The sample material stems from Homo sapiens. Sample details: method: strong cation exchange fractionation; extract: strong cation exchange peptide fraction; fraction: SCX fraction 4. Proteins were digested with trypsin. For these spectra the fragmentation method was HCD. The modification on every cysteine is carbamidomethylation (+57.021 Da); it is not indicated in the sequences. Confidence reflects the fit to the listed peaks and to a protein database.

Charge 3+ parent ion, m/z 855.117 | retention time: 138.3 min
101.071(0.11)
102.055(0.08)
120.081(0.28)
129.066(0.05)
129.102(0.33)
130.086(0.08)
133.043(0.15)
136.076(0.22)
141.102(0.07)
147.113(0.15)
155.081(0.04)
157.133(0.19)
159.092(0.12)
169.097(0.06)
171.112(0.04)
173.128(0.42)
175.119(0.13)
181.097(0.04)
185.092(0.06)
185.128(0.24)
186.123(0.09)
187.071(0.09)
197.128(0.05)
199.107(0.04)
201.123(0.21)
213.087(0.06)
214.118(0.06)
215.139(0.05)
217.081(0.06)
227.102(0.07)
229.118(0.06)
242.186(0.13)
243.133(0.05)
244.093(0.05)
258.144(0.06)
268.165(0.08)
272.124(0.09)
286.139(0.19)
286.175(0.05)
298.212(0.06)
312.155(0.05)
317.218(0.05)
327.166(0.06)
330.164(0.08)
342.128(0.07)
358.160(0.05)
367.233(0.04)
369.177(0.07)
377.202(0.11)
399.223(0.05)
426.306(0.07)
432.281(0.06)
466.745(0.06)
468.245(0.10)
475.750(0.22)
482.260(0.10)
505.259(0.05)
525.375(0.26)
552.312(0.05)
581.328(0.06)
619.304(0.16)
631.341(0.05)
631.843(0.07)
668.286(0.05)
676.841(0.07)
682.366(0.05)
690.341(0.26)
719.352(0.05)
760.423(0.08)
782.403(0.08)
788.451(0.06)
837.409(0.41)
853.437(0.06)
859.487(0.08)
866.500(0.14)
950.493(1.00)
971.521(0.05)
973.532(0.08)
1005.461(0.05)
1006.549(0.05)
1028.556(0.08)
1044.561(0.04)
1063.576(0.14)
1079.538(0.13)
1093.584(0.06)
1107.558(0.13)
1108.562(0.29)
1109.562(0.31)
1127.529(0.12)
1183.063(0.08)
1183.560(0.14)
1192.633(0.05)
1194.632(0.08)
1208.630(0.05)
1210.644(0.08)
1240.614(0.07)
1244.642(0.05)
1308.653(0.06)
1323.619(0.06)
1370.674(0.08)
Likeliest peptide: AILKVPEDPTQCFLLFANQTEK picked at isotope +1 (confidence 90%)
Modifications: only the fixed ones
Calculated mass: 2561.3200 Da
Backbone bonds with an ion: 15 of 21
Precursor neutral mass: 2562.329 Da (M+1 peak)
Stretches of unproven order: A1-I2, P6-D8, P9-Q11, T20-E21
Annotated peaks: 101.071 immonium Q; 102.055 immonium E; 120.081 immonium F; 129.102 y(1)-H2O; 130.086 y(1)-NH3; 133.043 immonium C(cam); 147.113 y(1); 157.133 a(2); 185.128 b(2); 258.144 y(2)-H2O; 298.212 b(3); 327.166 int. PTQ; 342.128 int. PED; 367.233 b(7)-H2O 2+; 377.202 y(3); 426.306 b(4); 466.745 y(8)-H2O 2+; 475.750 y(8) 2+; 505.259 y(4); 525.375 b(5); 619.304 y(5); 668.286 int. PEDPTQ; 676.841 b(12) 2+; 690.341 y(6); 837.409 y(7); 866.500 b(8); 950.493 y(8); 1063.576 y(9); 1192.633 y(10)-H2O; 1210.644 y(10); 1370.674 y(11)